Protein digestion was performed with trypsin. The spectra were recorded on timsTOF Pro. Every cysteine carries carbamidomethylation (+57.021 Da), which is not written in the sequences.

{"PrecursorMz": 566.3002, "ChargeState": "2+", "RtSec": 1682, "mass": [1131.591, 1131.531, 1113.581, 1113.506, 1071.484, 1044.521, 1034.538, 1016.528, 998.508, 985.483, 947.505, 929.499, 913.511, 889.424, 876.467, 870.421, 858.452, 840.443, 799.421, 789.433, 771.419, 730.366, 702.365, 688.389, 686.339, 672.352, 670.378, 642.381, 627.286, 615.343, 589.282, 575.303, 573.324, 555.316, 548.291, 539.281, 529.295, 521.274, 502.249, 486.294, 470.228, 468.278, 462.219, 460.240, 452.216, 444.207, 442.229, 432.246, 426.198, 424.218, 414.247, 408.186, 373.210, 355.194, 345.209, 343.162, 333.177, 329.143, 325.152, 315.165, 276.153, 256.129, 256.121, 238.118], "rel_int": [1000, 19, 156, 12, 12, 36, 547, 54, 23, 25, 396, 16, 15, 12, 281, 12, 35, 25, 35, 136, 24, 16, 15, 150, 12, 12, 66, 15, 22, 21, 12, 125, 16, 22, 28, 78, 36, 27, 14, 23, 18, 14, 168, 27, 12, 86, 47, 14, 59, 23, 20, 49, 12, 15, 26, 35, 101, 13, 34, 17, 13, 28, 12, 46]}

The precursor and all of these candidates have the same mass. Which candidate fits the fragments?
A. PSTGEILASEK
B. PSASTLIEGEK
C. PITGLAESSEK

B fits best. Looking at matched b and y ions, we get 6 for A, 15 for B and 3 for C.

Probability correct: 99%
Marked peaks: b3-H2O at 238.118; b3 at 256.129; y2 at 276.153; y3-H2O at 315.165; b4-H2O at 325.152; y3 at 333.177; b4 at 343.162; int. ASTL at 373.210; b5-H2O at 426.198; b5 at 444.207; y4 at 462.219; b6-H2O at 539.281; y5 at 575.303; a7 at 642.381; b7 at 670.378; y6 at 688.389; y7-H2O at 771.419; y7 at 789.433; b8 at 799.421; y8-H2O at 858.452; y8 at 876.467; y9-H2O at 929.499; y9 at 947.505; b10 at 985.483; y10-H2O at 1016.528; y10 at 1034.538; precursor at 1131.591